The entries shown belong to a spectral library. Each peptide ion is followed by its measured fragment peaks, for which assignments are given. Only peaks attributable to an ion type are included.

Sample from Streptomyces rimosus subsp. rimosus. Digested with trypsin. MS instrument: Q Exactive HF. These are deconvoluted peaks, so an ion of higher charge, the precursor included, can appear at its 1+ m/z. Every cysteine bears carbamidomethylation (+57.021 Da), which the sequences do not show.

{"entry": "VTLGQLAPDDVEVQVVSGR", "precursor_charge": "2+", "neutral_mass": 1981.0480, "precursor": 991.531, "masses": [175.120,201.124,296.197,299.172,313.188,319.175,418.243,499.290,612.378,744.441,873.481,972.553,1087.576,1202.603,1281.639,1299.659,1370.697,1483.779,1668.852], "heights": [9,5,4,8,4,3,4,4,3,4,4,6,7,3,5,100,35,16,4], "annotation": ["y1","b2","b3-H2O","internal LGQ","internal QLA","y3","y4","b5","b6","y7","y8","y9","y10","y11","y12-H2O","y12","y13","y14","y16"]}
Assignment confidence: almost certain, 99%

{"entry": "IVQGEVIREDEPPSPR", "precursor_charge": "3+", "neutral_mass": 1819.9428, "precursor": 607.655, "masses": [175.120,185.165,199.108,213.160,227.103,228.135,255.146,272.172,286.140,456.257,536.286,541.766,553.311,664.346,682.354,797.389,926.421,1195.620,1294.682,1423.728,1480.742,1590.779,1608.801,1707.868], "heights": [8,35,4,9,3,3,5,2,2,6,2,3,44,2,13,4,2,8,9,6,57,39,100,29], "annotation": ["y1","a2","internal EP-CO","b2","internal EP","internal VQ","y2-NH3","y2","internal GEV","y4","y5-NH3","y9++","y5","y6-H2O","y6","y7","y8","y10","y11","y12","y13","y14-H2O","y14","y15"]}
Assignment confidence: almost certain, 99%

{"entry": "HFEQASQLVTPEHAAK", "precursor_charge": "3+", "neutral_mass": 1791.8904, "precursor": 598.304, "masses": [129.103,147.113,198.088,199.108,201.124,209.104,216.098,227.103,257.140,285.134,364.165,396.171,414.183,426.247,435.201,506.237,542.237,555.295,613.274,635.319,652.343,682.294,700.307,735.385,753.391,810.351,828.359,852.459,941.448,965.544], "heights": [13,12,15,24,11,8,9,26,7,22,8,6,8,23,7,11,35,6,66,7,100,52,19,8,95,42,74,43,35,23], "annotation": ["y1-H2O","y1","internal SQ-H2O","internal TP","y2-NH3","internal HA","internal SQ","internal PE","a2","b2","internal PEH","b3-H2O","b3","y4","internal PEHA","internal PEHAA","b4","y5","b5","y6-NH3","y6","b6-H2O","b6","y7-H2O","y7","b7-H2O","b7","y8","b8","y9"]}
Assignment confidence: almost certain, 99%

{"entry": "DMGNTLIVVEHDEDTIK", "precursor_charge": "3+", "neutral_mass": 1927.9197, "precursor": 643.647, "masses": [147.113,219.080,247.075,255.110,273.119,361.247,386.205,605.317,720.342,857.401,986.443,1085.513,1184.584,1297.670,1410.756,1682.870], "heights": [28,100,21,14,52,10,14,10,14,37,34,70,87,49,14,11], "annotation": ["y1","a2","b2","internal GNT-H2O","internal GNT","y3","internal GNTL","y5","y6","y7","y8","y9","y10","y11","y12","y15"]}
Assignment confidence: almost certain, 99%